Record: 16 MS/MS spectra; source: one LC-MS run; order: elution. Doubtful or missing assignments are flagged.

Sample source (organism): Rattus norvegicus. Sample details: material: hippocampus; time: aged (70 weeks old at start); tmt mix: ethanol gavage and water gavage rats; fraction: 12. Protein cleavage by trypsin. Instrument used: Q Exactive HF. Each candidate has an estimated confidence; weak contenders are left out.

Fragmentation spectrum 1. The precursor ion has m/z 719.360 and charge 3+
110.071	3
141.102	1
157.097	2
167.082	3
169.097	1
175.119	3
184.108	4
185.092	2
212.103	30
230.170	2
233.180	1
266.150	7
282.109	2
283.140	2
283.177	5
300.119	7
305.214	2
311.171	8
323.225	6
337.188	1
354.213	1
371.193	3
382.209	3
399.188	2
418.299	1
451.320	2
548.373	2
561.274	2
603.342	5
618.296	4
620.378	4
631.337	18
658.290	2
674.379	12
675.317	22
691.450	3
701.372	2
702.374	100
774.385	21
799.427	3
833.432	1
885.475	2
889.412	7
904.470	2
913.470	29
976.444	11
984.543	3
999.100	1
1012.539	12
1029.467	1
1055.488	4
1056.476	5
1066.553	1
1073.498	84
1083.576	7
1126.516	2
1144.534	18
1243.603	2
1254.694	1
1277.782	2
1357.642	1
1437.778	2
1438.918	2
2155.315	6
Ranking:
#1 (tmtpro)-T(-h2o)DGAAPNVAPSDVGGGGGTNR	0.55
#2 (tmtpro)-TD(-h2o)GAAPNVAPSDVGGGGGTNR	0.35
Localization is not certain.
From protein: Contactin-1 (Cntn1, Q63198) | Protein positions: 703-723 | Species: Rattus norvegicus | Neutral mass: 2155.058 Da
Fragment matches, taking the likeliest candidate: 175.119 (y1) | 561.274 (y6) | 618.296 (y7) | 675.317 (y8) | 774.385 (y9) | 889.412 (y10) | 976.444 (y11) | 1073.498 (y12) | 1144.534 (y13) | 1243.603 (y14) | 1357.642 (y15) | 631.337 (b4) | 702.374 (b5) | 799.427 (b6) | 913.470 (b7) | 1012.539 (b8) | 1083.576 (b9) | 658.290 (y8-NH3) | 1055.488 (y12-H2O) | 1056.476 (y12-NH3) | 1126.516 (y13-H2O) | 1066.553 (b9-NH3) | 603.342 (a4) | 674.379 (a5) | 885.475 (a7) | 984.543 (a8) | 141.102 (AP-CO internal) | 157.097 (VG internal) | 167.082 (PS-H2O internal) | 169.097 (AP internal) | 184.108 (PN-CO internal) | 185.092 (PS internal) | 212.103 (PN internal) | 282.109 (PSD-H2O internal) | 283.140 (APN internal) | 300.119 (PSD internal) | 311.171 (PNV internal) | 382.209 (APNV internal) | 399.188 (PSDV internal) | 305.214 (cleaved tag)

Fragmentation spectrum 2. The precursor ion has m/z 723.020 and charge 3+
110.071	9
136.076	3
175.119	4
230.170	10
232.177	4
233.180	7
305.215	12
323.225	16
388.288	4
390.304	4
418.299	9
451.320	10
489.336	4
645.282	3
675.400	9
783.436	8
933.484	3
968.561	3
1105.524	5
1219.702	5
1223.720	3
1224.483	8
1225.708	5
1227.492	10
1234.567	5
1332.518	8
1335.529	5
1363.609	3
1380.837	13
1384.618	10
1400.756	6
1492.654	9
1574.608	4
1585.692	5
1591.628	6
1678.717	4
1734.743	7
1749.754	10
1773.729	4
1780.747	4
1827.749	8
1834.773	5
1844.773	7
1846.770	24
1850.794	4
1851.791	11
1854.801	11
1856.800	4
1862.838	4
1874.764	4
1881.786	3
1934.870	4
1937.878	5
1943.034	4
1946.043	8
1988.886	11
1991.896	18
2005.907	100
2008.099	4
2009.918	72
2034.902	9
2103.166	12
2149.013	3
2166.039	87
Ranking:
#1 (tmtpro)-LAADEEENADSNMK(tmtpro) and a sodium ion in place of a proton (+21.982 Da), position not fixed by the fragments	0.40
Neutral mass: 2166.038 Da
Fragment matches: 451.320 (y1) | 783.436 (y4) | 1105.524 (y7) | 1234.567 (y8) | 1363.609 (y9) | 1492.654 (y10) | 1678.717 (y12) | 1749.754 (y13) | 418.299 (b1) | 489.336 (b2) | 675.400 (b4) | 933.484 (b6) | 1384.618 (b10) | 1585.692 (b12) | 390.304 (a1) | 305.215 (cleaved tag)

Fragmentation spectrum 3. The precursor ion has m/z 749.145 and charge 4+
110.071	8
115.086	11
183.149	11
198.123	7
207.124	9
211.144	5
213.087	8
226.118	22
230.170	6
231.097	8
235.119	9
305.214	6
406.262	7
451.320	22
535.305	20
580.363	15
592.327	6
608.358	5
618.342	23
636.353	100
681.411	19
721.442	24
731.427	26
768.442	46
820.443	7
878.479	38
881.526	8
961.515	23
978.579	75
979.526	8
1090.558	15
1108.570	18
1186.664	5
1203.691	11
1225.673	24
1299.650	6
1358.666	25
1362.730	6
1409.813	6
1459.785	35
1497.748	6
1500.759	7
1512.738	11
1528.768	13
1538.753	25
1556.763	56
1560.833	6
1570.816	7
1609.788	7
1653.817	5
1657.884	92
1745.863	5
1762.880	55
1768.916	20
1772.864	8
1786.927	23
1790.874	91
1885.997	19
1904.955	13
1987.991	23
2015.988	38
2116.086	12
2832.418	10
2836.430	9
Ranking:
#1 (tmtpro)-TETIETEVEPTPHPQPLSTEK(tmtpro) plus a sodium ion in place of a proton (+21.982 Da), site not determined	0.90
Neutral mass: 2992.551 Da
Fragment matches: 451.320 (y1) | 580.363 (y2) | 681.411 (y3) | 768.442 (y4) | 881.526 (y5) | 978.579 (y6) | 1203.691 (y8) | 1786.927 (y13) | 1885.997 (y14) | 2116.086 (y16) | 406.262 (b1) | 535.305 (b2) | 636.353 (b3) | 878.479 (b5) | 979.526 (b6) | 1108.570 (b7) | 1358.666 (b9) | 1556.763 (b11) | 1653.817 (b12) | 1790.874 (b13) | 2015.988 (b15) | 1186.664 (y8-NH3) | 1768.916 (y13-H2O) | 618.342 (b3-H2O) | 731.427 (b4-H2O) | 961.515 (b6-H2O) | 1090.558 (b7-H2O) | 1538.753 (b11-H2O) | 1772.864 (b13-H2O) | 608.358 (a3) | 1528.768 (a11) | 1762.880 (a13) | 1987.991 (a15) | 183.149 (PL-CO internal) | 198.123 (PQ-CO internal) | 207.124 (PH-CO internal) | 211.144 (PL internal) | 213.087 (ET-H2O internal) | 226.118 (PQ internal) | 231.097 (ET internal) | 235.119 (PH internal) | 110.071 (imm H) | 305.214 (cleaved tag)

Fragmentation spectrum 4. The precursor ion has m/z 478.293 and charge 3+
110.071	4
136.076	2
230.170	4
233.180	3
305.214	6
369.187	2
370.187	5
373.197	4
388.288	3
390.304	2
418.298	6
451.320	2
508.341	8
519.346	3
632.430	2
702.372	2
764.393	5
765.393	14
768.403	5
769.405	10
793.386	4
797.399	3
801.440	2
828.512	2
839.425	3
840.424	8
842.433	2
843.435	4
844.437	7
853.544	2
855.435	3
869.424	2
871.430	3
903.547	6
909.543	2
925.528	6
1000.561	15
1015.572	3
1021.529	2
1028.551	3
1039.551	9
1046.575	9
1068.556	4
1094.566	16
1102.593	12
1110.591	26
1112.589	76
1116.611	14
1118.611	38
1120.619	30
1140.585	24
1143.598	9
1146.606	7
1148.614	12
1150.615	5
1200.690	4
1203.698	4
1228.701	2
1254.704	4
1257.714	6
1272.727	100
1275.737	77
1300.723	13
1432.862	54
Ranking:
#1 (tmtpro)-LTIVGDGK(tmtpro) and a sodium ion in place of a proton (+21.982 Da), position not fixed by the fragments	0.40
Neutral mass: 1431.857 Da
Fragment matches: 451.320 (y1) | 508.341 (y2) | 702.372 (y4) | 801.440 (y5) | 1015.572 (y7) | 418.298 (b1) | 519.346 (b2) | 632.430 (b3) | 925.528 (b6) | 390.304 (a1) | 1432.862 (parent) | 305.214 (cleaved tag)

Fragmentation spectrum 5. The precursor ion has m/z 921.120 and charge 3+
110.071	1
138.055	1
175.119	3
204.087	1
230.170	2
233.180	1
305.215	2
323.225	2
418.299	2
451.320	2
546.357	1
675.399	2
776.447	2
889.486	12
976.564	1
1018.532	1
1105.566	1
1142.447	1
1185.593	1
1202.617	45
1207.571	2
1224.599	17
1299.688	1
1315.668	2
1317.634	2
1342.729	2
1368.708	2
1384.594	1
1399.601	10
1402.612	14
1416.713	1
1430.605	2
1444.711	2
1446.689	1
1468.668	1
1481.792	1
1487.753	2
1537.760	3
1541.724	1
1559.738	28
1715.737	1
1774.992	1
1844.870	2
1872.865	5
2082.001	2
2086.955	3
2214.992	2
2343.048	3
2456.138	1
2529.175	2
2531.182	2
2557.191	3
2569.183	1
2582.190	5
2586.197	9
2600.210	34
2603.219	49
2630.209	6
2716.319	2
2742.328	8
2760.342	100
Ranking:
#1 (tmtpro)-LQETLSSTEEDPSEPLVQNYR, carrying a sodium ion in place of a proton (+21.982 Da) at an undetermined site	0.90
Neutral mass: 2760.338 Da
Fragment matches: 175.119 (y1) | 889.486 (y7) | 1018.532 (y8) | 1105.566 (y9) | 1202.617 (y10) | 1317.634 (y11) | 1446.689 (y12) | 2086.955 (y18) | 418.299 (b1) | 546.357 (b2) | 675.399 (b3) | 776.447 (b4) | 976.564 (b6) | 1315.668 (b9) | 1444.711 (b10) | 1559.738 (b11) | 1872.865 (b14) | 1185.593 (y10-NH3) | 1541.724 (b11-H2O) | 1416.713 (a10) | 1844.870 (a14) | 305.215 (cleaved tag)

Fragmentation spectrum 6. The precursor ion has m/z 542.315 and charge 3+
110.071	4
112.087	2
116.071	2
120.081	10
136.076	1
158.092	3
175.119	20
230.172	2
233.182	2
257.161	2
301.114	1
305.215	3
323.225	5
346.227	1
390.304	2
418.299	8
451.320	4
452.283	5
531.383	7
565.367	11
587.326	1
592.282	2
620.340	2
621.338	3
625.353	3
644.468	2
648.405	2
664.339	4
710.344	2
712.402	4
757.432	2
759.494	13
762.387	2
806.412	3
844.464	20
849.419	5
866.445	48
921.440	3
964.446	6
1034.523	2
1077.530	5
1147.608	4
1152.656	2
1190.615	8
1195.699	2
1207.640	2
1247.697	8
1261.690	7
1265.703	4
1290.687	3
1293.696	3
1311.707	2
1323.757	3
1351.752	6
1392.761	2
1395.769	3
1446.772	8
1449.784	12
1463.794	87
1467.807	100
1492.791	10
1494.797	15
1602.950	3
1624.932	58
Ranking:
#1 (tmtpro)-LLLDSGINAQVR with a sodium ion in place of a proton (+21.982 Da) (unlocalised)	0.90
From protein: Caskin-1 (Caskin1, Q8VHK2) | Protein positions: 239-250 | Species: Rattus norvegicus | Neutral mass: 1623.923 Da
Fragment matches: 175.119 (y1) | 587.326 (y5) | 757.432 (y7) | 844.464 (y8) | 1207.640 (y11) | 418.299 (b1) | 531.383 (b2) | 644.468 (b3) | 1152.656 (b8) | 1351.752 (b10) | 158.092 (y1-NH3) | 257.161 (y2-NH3) | 964.446 (y9-NH3) | 1077.530 (y10-NH3) | 1190.615 (y11-NH3) | 390.304 (a1) | 1323.757 (a10) | 1624.932 (parent) | 112.087 (imm R-NH3) | 305.215 (cleaved tag)

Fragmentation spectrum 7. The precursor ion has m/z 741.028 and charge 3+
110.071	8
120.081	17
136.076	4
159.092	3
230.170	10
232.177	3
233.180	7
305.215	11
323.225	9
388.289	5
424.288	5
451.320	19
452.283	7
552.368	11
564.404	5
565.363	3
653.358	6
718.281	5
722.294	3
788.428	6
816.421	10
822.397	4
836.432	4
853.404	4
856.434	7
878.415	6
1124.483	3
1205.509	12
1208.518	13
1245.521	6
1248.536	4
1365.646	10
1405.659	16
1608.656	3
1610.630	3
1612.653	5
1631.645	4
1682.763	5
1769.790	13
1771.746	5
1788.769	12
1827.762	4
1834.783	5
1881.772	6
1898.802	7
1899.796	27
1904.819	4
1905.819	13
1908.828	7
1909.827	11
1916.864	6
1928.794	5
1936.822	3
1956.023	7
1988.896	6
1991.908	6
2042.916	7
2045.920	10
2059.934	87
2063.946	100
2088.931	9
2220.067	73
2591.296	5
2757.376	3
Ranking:
#1 (tmtpro)-FSGGYPALMDC(cam)MNK(tmtpro) + a sodium ion in place of a proton (+21.982 Da) (site open)	0.90
From protein: Nipsnap homolog 1 (Nipsnap1, A0A8I6ALY8) | Protein positions: 158-171 | Species: Rattus norvegicus | Neutral mass: 2220.062 Da
Fragment matches: 451.320 (y1) | 565.363 (y2) | 856.434 (y4) | 1124.483 (y6) | 1405.659 (y9) | 1682.763 (y12) | 1769.790 (y13) | 452.283 (b1) | 653.358 (b4) | 816.421 (b5) | 1365.646 (b10) | 424.288 (a1) | 788.428 (a5) | 120.081 (imm F) | 136.076 (imm Y) | 305.215 (cleaved tag)

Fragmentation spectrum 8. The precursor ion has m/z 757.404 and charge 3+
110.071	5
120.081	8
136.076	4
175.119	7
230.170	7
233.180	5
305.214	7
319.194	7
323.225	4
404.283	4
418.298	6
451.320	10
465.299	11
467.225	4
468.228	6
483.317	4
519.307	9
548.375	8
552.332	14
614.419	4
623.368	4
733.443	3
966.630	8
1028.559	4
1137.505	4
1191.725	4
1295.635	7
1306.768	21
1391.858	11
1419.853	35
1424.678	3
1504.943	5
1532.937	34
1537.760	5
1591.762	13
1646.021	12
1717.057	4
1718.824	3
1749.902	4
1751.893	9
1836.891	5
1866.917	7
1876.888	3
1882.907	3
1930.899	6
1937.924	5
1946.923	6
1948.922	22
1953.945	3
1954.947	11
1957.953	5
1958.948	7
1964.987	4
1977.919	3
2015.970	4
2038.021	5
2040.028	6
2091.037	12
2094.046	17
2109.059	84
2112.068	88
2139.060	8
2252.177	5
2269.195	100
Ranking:
#1 (tmtpro)-VDTILEFSQNMNTK(tmtpro), carrying a sodium ion in place of a proton (+21.982 Da) at an undetermined site	0.25
Neutral mass: 2269.190 Da
Fragment matches: 451.320 (y1) | 1424.678 (y9) | 1537.760 (y10) | 1751.893 (y12) | 1866.917 (y13) | 404.283 (b1) | 519.307 (b2) | 733.443 (b4) | 1718.824 (b12) | 120.081 (imm F) | 305.214 (cleaved tag)

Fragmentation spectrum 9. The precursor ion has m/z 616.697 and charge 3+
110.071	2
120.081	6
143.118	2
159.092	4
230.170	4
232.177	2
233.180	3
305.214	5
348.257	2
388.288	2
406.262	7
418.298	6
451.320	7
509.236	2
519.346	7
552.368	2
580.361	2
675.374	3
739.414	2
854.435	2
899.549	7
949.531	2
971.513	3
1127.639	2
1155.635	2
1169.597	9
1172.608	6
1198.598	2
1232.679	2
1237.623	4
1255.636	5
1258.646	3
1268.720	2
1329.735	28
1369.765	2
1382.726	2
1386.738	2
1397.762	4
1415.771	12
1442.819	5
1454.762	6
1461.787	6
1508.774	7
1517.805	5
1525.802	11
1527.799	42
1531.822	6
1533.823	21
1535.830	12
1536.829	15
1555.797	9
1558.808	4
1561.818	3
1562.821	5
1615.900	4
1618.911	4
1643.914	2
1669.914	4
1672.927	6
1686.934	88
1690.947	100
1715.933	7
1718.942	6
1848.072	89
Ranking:
#1 (tmtpro)-TIPGFEALIEK(tmtpro) plus a sodium ion in place of a proton (+21.982 Da), site not determined	0.40
Neutral mass: 1847.069 Da
Fragment matches: 451.320 (y1) | 580.361 (y2) | 1232.679 (y8) | 1329.735 (y9) | 1442.819 (y10) | 406.262 (b1) | 519.346 (b2) | 971.513 (b6) | 1155.635 (b8) | 1268.720 (b9) | 1397.762 (b10) | 1127.639 (a8) | 1369.765 (a10) | 1848.072 (parent) | 120.081 (imm F) | 305.214 (cleaved tag)

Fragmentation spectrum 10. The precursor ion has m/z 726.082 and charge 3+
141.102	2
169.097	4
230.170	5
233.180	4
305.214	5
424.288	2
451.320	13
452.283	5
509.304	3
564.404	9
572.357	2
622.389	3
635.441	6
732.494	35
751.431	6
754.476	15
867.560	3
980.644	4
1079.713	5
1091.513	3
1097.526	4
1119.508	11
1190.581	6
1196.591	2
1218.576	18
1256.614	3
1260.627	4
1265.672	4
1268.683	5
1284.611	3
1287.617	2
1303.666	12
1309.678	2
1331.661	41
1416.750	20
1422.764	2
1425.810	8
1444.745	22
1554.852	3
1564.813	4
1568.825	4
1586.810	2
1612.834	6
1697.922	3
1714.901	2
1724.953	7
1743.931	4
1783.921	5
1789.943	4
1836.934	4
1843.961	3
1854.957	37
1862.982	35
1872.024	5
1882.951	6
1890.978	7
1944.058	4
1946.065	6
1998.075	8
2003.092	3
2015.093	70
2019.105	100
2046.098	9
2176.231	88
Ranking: unidentified
Neutral mass: 2175.224 Da

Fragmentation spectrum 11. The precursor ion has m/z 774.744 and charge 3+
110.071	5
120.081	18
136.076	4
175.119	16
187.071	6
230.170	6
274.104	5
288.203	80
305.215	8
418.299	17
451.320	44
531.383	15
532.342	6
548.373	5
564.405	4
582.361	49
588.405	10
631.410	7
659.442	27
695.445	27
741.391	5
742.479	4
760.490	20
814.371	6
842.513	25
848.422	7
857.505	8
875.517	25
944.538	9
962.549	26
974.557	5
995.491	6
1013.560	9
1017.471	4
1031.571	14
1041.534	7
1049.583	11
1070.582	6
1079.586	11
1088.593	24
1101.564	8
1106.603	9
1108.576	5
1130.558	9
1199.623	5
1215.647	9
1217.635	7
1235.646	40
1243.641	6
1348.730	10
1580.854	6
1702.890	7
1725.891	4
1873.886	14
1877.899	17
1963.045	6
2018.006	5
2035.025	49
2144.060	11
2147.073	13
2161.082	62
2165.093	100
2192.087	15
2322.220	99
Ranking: unidentified
Neutral mass: 2321.210 Da

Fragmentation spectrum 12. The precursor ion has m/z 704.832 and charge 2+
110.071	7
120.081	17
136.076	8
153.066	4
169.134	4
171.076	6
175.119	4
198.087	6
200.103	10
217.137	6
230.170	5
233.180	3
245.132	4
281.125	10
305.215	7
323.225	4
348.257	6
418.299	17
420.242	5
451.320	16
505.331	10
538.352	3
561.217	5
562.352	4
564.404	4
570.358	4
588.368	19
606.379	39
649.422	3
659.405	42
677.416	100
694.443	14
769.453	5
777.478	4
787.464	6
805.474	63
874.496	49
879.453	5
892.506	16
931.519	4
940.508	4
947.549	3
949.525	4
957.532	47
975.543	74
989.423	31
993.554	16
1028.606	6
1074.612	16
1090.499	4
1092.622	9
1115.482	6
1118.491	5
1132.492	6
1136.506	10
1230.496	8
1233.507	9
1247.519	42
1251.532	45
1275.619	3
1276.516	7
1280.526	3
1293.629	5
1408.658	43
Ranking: no reliable match
Neutral mass: 1407.649 Da

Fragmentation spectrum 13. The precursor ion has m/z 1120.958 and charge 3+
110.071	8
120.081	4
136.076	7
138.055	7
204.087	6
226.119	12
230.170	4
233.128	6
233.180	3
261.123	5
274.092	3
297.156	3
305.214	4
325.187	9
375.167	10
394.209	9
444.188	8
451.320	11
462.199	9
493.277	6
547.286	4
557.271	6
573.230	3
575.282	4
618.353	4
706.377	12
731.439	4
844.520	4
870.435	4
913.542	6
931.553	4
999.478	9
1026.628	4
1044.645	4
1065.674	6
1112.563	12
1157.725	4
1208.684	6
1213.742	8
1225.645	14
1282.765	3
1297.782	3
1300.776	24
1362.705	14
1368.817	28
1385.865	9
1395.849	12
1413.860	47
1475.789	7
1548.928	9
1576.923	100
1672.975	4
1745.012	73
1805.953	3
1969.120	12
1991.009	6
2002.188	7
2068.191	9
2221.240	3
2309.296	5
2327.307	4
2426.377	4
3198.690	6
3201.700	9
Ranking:
#1 (tmtpro)-C(cam)YLEELLHILTDADPEVC(cam)K(tmtpro)K(tmtpro) via the M+2 peak	0.85
Bond coverage: 8 of 19 | Neutral mass: 3359.852 Da (M+2 peak)
Fragment matches: 451.320 (y1) | 1368.817 (y6) | 870.435 (b4) | 999.478 (b5) | 1112.563 (b6) | 1225.645 (b7) | 1362.705 (b8) | 1475.789 (b9) | 1991.009 (b14) | 1026.628 (y3-NH3) | 110.071 (imm H) | 136.076 (imm Y) | 305.214 (cleaved tag)

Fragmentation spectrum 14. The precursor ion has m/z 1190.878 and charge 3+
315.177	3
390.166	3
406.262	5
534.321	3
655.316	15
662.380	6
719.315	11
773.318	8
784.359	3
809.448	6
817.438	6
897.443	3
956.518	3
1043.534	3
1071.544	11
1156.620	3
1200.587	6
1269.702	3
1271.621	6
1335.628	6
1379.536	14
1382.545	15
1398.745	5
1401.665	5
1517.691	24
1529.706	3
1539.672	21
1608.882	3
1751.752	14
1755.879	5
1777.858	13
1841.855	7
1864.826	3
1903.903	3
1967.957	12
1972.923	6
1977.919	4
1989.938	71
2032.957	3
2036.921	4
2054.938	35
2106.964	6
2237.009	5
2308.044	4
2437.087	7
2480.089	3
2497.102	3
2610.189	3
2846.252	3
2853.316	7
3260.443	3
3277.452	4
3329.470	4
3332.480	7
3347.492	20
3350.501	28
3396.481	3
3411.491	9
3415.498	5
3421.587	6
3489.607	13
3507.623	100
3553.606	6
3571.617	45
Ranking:
#1 (tmtpro)-TQQFFDEMADPDLLEESSSLLEPNEM(ox)GR plus a sodium ion in place of a proton (+21.982 Da), site not determined	0.85
From protein: V-type proton ATPase 116 kDa subunit a 1 (Atp6v0a1, P25286) | Protein positions: 135-162 | Species: Rattus norvegicus | Neutral mass: 3569.612 Da
Fragment matches: 719.315 (y6) | 1335.628 (y12) | 406.262 (b1) | 534.321 (b2) | 662.380 (b3) | 809.448 (b4) | 956.518 (b5) | 1071.544 (b6) | 1200.587 (b7) | 1517.691 (b10) | 1751.752 (b12) | 1864.826 (b13) | 1977.919 (b14) | 2106.964 (b15) | 2497.102 (b19) | 2610.189 (b20) | 3396.481 (b27) | 315.177 (y3-CH4SO) | 655.316 (y6-CH4SO) | 784.359 (y7-CH4SO) | 897.443 (y8-CH4SO) | 1271.621 (y12-CH4SO) | 1529.706 (y14-CH4SO) | 1755.879 (y16-CH4SO) | 1989.938 (y18-CH4SO) | 2036.921 (y18-NH3) | 2480.089 (b19-NH3)

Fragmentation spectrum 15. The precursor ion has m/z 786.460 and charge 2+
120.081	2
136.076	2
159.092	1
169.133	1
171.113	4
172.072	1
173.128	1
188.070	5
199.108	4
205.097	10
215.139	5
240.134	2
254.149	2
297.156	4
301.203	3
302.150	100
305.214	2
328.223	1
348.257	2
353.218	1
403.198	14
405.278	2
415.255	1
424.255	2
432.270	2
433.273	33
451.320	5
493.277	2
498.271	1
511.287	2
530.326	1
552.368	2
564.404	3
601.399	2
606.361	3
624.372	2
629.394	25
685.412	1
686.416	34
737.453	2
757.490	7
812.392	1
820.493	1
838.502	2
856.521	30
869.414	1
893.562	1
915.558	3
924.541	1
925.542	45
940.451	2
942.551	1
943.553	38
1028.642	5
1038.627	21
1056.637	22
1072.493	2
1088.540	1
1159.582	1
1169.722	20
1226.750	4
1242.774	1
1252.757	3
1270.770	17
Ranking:
#1 (tmtpro)-QPVGVASIITPW	0.99
Bond coverage: 10 of 11 | From protein: Succinate-semialdehyde dehydrogenase, mitochondrial (Aldh5a1, P51650) | Protein positions: 181-192 | Species: Rattus norvegicus | Neutral mass: 1570.905 Da
Fragment matches: 205.097 (y1) | 302.150 (y2) | 403.198 (y3) | 433.273 (b1) | 530.326 (b2) | 629.394 (b3) | 686.416 (b4) | 856.521 (b6) | 943.553 (b7) | 1056.637 (b8) | 1169.722 (b9) | 1270.770 (b10) | 498.271 (y4-H2O) | 838.502 (b6-H2O) | 925.542 (b7-H2O) | 1038.627 (b8-H2O) | 1252.757 (b10-H2O) | 405.278 (a1) | 601.399 (a3) | 915.558 (a7) | 1028.642 (a8) | 1242.774 (a10) | 171.113 (VA internal) | 199.108 (TP internal) | 215.139 (IT internal) | 254.149 (PVG internal) | 328.223 (IIT internal) | 353.218 (PVGV internal) | 415.255 (SIIT internal) | 424.255 (PVGVA internal) | 511.287 (PVGVAS internal) | 159.092 (imm W) | 305.214 (cleaved tag)

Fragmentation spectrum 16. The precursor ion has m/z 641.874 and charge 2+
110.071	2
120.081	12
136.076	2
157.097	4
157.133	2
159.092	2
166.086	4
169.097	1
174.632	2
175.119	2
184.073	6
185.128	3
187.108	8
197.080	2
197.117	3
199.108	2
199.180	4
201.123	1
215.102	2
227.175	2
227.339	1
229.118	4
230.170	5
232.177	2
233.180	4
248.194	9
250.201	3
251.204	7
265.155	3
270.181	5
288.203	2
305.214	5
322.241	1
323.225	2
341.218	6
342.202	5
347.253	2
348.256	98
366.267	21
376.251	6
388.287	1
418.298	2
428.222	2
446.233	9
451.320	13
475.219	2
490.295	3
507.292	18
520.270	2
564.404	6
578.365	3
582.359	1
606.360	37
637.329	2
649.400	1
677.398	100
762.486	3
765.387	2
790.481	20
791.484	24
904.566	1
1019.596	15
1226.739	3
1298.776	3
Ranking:
#1 (tmtpro)-AMVALIDVF	0.95
Bond coverage: 7 of 8 | From protein: Protein S100-B (S100b, P04631) | Protein positions: 7-15 | Species: Rattus norvegicus | Neutral mass: 1281.733 Da
Fragment matches: 166.086 (y1) | 265.155 (y2) | 376.251 (b1) | 507.292 (b2) | 606.360 (b3) | 677.398 (b4) | 790.481 (b5) | 348.256 (a1) | 578.365 (a3) | 649.400 (a4) | 762.486 (a5) | 157.133 (AL-CO internal) | 185.128 (AL internal) | 187.108 (DV-CO internal) | 199.180 (LI-CO internal) | 201.123 (ID-CO internal) | 215.102 (DV internal) | 227.175 (LI internal) | 229.118 (ID internal) | 342.202 (LID internal) | 120.081 (imm F) | 305.214 (cleaved tag)